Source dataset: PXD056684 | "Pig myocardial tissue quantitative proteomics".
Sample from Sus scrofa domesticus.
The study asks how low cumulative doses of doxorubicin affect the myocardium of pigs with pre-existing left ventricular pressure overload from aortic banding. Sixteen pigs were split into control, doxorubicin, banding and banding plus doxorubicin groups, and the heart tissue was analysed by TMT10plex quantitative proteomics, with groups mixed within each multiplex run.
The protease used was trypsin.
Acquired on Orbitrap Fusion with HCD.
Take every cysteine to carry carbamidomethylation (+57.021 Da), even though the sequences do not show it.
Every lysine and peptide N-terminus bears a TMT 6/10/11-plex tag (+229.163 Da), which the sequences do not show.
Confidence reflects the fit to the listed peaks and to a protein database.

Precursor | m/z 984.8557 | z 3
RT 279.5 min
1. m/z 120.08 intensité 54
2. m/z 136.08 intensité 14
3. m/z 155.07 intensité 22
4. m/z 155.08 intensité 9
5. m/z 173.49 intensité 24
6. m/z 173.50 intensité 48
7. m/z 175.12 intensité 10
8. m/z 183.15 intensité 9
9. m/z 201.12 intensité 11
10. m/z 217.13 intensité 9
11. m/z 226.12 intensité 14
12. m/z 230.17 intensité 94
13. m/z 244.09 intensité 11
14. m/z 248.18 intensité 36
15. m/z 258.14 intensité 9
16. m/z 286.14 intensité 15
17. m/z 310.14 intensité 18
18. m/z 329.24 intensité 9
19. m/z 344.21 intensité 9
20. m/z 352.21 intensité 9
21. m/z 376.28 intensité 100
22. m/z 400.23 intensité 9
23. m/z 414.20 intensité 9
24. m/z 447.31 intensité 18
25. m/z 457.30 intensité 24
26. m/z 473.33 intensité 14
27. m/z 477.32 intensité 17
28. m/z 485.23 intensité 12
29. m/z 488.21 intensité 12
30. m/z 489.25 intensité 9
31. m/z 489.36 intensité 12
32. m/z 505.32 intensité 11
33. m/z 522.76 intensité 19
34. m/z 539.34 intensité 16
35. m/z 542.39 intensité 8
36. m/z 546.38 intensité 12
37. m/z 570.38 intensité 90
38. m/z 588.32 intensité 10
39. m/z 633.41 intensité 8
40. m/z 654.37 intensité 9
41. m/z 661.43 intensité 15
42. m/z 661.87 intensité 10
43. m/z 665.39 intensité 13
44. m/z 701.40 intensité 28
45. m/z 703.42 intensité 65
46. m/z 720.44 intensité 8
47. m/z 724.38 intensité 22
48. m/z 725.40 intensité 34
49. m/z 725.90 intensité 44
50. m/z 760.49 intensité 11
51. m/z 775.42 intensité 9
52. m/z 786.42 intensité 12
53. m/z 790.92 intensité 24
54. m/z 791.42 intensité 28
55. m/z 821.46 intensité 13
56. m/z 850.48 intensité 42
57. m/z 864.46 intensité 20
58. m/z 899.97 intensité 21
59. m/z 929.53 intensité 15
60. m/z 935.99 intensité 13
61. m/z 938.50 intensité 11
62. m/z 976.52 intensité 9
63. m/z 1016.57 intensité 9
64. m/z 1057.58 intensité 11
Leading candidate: NIIPFDQMTIEDLNEVFPETK as its M+1 isotope, 90%
Monoisotopic mass: 2950.5404 Da; Share of listed intensity explained: 41%
Marked peaks: 376.28 (y1), 230.17 (tag ion), 570.38 (b3), 703.42 (y4), 120.08 (imm(F)), 850.48 (y5), 457.30 (b2), 477.32 (y2), 929.53 (b6), 488.21 (int(PFDQ)), 1057.58 (b7), 352.21 (y4++), 344.21 (b1), 542.39 (a3)